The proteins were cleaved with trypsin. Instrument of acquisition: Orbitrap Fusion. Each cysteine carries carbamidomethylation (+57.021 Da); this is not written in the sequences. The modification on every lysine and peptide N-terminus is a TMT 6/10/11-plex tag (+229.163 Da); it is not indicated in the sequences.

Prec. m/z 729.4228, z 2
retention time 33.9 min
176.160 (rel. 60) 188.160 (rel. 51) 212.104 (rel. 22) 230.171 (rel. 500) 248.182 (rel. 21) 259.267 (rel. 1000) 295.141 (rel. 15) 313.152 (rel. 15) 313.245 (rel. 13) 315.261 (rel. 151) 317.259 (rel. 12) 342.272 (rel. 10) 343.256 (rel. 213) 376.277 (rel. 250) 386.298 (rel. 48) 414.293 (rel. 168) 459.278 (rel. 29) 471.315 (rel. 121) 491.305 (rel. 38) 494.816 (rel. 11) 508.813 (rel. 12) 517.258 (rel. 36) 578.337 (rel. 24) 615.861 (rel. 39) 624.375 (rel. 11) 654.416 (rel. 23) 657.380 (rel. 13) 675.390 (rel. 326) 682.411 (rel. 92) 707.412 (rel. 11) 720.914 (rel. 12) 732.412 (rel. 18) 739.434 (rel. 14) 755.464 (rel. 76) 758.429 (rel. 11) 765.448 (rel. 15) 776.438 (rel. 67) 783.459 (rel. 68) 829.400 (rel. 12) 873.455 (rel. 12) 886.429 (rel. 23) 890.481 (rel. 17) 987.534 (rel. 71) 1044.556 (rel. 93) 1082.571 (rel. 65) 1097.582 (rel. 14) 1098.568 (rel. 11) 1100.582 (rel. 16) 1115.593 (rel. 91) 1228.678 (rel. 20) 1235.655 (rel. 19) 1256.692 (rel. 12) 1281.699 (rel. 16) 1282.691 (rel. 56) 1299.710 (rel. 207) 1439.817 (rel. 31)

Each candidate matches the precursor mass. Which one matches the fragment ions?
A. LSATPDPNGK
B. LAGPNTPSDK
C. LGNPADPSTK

Select B (LAGPNTPSDK).

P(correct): 99%
Annotated peaks:
376.277	y1
491.305	y2
578.337	y3
675.390	y4
776.438	y5
890.481	y6
987.534	y7
1044.556	y8
1115.593	y9
343.256	b1
414.293	b2
471.315	b3
682.411	b5
783.459	b6
1082.571	b9
657.380	y4-H2O
758.429	y5-H2O
873.455	y6-NH3
1097.582	y9-H2O
1098.568	y9-NH3
765.448	b6-H2O
315.261	a1
386.298	a2
654.416	a5
755.464	a6
720.914	prec-NH3++
212.104	int. PN
295.141	int. PNT-H2O
313.152	int. PNT
230.171	intact tag